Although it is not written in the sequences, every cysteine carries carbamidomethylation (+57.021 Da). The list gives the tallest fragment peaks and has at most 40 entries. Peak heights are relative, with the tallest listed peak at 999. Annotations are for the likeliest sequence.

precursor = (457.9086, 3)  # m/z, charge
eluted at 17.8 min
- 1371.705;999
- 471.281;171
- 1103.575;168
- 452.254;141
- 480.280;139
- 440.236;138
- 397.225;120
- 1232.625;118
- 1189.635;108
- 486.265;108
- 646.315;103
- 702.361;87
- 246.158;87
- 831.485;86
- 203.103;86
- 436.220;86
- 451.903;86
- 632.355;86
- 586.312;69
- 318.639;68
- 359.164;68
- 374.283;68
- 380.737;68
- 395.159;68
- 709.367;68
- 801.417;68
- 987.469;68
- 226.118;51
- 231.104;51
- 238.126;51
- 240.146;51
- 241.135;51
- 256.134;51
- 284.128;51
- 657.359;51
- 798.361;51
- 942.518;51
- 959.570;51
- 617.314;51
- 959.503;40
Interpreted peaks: y3 +VKK (374.283), y5 +EE (632.355), y6²⁺ +K (380.737), y7 +A (831.485), y8 +Q (959.570), y8²⁺ (480.280), y10 +TE (1189.635), y10³⁺ (397.225), b3 +(pyro)-QAT (284.128), y8-NH3 (942.518), y8-H2O²⁺ (471.281), y10-H2O²⁺ (586.312), b4-H2O (395.159), a3 (256.134), p-H2O³⁺ (451.903)
Rank 1: (pyro)-QATEQAKEEVKK (confidence 0.99)
Molecular formula: C58H98N16O22
Monoisotopic mass: 1370.7042 Da
Mass error: -0.1 ppm
Bonds covered: 7 of 11
Residues whose order the peaks leave open: Q1-A2, V10-K12

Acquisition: Organism of origin: Oncorhynchus mykiss. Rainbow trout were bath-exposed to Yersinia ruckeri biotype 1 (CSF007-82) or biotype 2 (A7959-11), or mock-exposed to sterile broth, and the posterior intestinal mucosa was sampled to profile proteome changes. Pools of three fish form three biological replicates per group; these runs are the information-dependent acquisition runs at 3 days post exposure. Sample details: material: posterior intestinal mucosa; treatment: Yersinia ruckeri biotype 1 (CSF007-82) bath exposure; time: 3 days post exposure; extract: FASP tryptic digest. Protease: trypsin. What were the spectra measured on? TripleTOF 5600.